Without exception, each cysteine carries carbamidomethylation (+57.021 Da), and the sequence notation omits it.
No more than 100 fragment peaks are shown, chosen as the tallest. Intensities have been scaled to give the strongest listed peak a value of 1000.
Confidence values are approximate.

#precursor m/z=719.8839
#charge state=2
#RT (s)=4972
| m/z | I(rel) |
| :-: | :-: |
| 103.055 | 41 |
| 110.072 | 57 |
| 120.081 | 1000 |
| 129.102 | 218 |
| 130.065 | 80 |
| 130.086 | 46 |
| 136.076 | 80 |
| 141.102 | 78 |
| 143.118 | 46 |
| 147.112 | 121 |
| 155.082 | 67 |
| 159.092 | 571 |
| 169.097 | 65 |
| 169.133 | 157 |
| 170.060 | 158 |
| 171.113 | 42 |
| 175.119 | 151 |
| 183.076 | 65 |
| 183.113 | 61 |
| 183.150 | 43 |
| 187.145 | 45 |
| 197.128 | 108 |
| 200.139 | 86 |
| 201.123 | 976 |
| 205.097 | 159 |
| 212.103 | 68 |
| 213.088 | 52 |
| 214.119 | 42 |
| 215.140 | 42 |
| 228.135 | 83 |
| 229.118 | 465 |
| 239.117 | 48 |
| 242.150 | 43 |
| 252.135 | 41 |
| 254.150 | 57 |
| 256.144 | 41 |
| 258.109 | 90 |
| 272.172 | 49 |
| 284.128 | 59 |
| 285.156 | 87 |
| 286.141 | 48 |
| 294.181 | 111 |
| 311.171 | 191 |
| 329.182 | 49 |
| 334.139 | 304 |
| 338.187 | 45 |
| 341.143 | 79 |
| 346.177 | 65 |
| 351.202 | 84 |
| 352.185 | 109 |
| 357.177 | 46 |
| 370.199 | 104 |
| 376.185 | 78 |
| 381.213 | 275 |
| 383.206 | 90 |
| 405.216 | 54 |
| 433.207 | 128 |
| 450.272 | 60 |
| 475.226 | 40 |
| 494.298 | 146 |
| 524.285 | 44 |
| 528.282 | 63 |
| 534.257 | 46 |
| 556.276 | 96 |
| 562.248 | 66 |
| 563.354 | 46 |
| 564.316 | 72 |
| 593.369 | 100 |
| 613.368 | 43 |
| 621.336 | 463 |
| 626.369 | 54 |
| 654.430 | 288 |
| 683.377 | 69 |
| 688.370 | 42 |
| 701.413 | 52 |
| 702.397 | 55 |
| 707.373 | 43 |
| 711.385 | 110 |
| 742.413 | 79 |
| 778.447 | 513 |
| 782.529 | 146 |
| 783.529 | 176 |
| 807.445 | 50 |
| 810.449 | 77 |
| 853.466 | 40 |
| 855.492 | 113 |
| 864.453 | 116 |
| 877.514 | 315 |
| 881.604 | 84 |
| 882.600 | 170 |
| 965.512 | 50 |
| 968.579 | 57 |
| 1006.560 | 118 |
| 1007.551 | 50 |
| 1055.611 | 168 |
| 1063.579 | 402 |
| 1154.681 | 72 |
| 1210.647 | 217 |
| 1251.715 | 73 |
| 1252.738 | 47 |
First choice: DIFGEVGQVLSFK
Certainty: very strong, 99%
Mods: none
Calculated monoisotopic mass: 1437.7504 Da
Mass error: +2.0 ppm
Explained intensity: 46%
Protein match: RRM domain-containing protein (PSYICH_LOCUS10393, A0A9P0D320)
Organism: Psylliodes chrysocephalus
Measured neutral mass: 1437.753 Da
Order not fixed by the main ion series: D1-I2, G7-Q8
Explained peaks: 147.112 is y(1); 294.181 is y(2); 381.213 is y(3); 494.298 is y(4); 593.369 is y(5); 778.447 is y(7); 877.514 is y(8); 1006.560 is y(9); 1063.579 is y(10); 1210.647 is y(11); 229.118 is b(2); 376.185 is b(3); 433.207 is b(4); 562.248 is b(5); 129.102 is y(1)-H2O; 130.086 is y(1)-NH3; 201.123 is a(2); 405.216 is a(4); 534.257 is a(5); 285.156 is int VGQ; 286.141 is int GEV; 334.139 is int FGE; 120.081 is imm F

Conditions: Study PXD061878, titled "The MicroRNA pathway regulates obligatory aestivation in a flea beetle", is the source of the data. The biological source of the sample is Psylliodes chrysocephalus. Conditions of this sample: material: whole body, adult females (pool of 4). Proteolysis was carried out with trypsin. Note that the data were acquired on Q Exactive with HCD fragmentation.